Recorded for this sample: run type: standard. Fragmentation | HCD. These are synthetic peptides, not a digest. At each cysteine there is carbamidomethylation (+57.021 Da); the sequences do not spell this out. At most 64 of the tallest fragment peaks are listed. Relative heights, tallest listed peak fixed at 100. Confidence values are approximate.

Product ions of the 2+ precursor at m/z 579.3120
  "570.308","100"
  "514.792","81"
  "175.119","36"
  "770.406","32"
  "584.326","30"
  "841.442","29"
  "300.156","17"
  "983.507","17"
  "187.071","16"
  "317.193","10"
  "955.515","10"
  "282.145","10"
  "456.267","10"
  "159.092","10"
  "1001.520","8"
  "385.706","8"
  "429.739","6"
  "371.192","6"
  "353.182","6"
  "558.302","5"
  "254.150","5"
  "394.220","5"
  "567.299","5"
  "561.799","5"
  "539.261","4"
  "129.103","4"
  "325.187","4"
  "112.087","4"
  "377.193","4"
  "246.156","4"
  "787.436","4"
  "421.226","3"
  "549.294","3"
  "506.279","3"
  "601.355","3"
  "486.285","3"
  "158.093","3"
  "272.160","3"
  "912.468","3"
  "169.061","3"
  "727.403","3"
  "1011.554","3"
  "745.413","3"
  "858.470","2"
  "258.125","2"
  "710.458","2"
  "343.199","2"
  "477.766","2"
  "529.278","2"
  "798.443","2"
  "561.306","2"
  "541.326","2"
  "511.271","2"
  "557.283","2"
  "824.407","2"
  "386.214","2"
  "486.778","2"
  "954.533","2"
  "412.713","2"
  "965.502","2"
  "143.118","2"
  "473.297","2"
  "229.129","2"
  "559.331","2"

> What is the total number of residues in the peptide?
It has 10 residues.

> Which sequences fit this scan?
{"EGLAWQRAAR": "near certain, 99%"}

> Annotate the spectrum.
[(570.308, "parent-H2O++"), (514.792, "y9++"), (175.119, "y1"), (770.406, "y6-NH3"), (584.326, "y5-NH3"), (841.442, "b7"), (300.156, "b3"), (983.507, "b9"), (187.071, "b2"), (317.193, "y3"), (955.515, "a9"), (282.145, "b3-H2O"), (456.267, "y4-NH3"), (159.092, "immonium W"), (385.706, "y6-NH3++"), (429.739, "y7++"), (371.192, "b4"), (353.182, "b4-H2O"), (394.220, "y6++"), (539.261, "b5-H2O"), (112.087, "immonium R-NH3"), (246.156, "y2"), (787.436, "y6"), (506.279, "y9-NH3++"), (601.355, "y5"), (486.285, "y8++"), (158.093, "y1-NH3"), (272.160, "a3"), (912.468, "b8"), (169.061, "b2-H2O"), (1011.554, "y9-NH3"), (858.470, "y7"), (258.125, "int AW"), (343.199, "a4"), (477.766, "y8-NH3++"), (824.407, "b7-NH3"), (954.533, "y8-NH3"), (965.502, "b9-H2O"), (473.297, "y4"), (229.129, "y2-NH3")]

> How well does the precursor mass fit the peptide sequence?
With a calculated m/z of 579.3123, the error comes to -0.6 ppm.

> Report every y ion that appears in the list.
y1, y2, y3, y4, y5, y6, y7, y8 and y9.